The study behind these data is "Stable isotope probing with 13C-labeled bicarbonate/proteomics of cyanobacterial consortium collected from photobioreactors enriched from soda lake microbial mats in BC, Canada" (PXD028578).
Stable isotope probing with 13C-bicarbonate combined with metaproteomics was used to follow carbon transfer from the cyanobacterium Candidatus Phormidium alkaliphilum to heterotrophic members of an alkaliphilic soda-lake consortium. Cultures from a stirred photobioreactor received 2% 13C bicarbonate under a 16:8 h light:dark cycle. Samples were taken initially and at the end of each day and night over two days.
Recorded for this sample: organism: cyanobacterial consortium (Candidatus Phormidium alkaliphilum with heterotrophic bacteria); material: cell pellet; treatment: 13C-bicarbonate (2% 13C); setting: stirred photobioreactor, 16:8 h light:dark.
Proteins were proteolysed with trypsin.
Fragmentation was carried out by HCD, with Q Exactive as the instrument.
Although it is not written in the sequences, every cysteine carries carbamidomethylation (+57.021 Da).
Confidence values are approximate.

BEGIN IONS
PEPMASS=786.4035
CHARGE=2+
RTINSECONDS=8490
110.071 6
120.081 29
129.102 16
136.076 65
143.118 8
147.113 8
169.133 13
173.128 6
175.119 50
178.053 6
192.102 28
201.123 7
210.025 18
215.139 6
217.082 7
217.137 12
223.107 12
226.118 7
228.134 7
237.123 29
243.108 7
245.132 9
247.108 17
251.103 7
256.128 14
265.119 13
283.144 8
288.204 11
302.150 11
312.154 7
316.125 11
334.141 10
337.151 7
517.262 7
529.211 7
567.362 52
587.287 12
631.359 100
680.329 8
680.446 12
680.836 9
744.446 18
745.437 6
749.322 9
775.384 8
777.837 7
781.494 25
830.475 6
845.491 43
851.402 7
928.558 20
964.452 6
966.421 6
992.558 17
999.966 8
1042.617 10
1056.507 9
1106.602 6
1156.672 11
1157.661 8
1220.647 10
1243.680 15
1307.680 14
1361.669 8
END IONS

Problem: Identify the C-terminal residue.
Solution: That is arginine (R).

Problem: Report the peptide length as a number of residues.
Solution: 14 residues in total.

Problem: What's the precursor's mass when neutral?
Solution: The expression (m/z − 1.00728) × 2 evaluates to 1570.792 Da.

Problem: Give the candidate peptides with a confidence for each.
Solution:
* YTSGGNFTIPM(+15.99)VIR: 90%

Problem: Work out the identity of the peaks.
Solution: 631.359 (y5) | 136.076 (immonium Y) | 567.362 (y5-CH4SO) | 175.119 (y1) | 845.491 (y7) | 237.123 (a2) | 120.081 (immonium F) | 781.494 (y7-CH4SO) | 928.558 (y8-CH4SO) | 744.446 (y6) | 247.108 (b2-H2O) | 992.558 (y8) | 1243.680 (y12-CH4SO) | 1307.680 (y12) | 265.119 (b2) | 680.446 (y6-CH4SO) | 288.204 (y2) | 316.125 (int(SGGN)) | 334.141 (b3-H2O) | 1220.647 (y11) | 215.139 (int(TI)) | 1106.602 (y9)